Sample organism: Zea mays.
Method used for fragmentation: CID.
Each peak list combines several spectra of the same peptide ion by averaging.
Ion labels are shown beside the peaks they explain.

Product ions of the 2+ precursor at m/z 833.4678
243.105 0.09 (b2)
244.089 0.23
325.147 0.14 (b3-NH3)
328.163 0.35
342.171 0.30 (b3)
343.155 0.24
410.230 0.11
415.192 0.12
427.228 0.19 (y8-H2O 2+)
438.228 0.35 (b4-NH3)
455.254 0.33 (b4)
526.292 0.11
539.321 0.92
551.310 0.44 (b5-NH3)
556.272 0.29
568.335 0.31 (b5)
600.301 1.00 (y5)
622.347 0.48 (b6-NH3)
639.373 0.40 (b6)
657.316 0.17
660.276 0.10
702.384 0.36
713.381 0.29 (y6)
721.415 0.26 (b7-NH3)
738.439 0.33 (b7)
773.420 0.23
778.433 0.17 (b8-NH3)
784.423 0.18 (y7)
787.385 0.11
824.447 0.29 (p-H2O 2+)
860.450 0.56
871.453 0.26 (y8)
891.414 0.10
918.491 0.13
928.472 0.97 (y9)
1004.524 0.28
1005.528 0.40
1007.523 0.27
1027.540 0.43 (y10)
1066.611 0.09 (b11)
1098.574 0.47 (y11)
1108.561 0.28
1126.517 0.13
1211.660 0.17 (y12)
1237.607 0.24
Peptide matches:
1. QNVLLAVGSAIPVNDR (very high)
Molecular formula: C72H124N22O23
Bonds covered: 10 of 15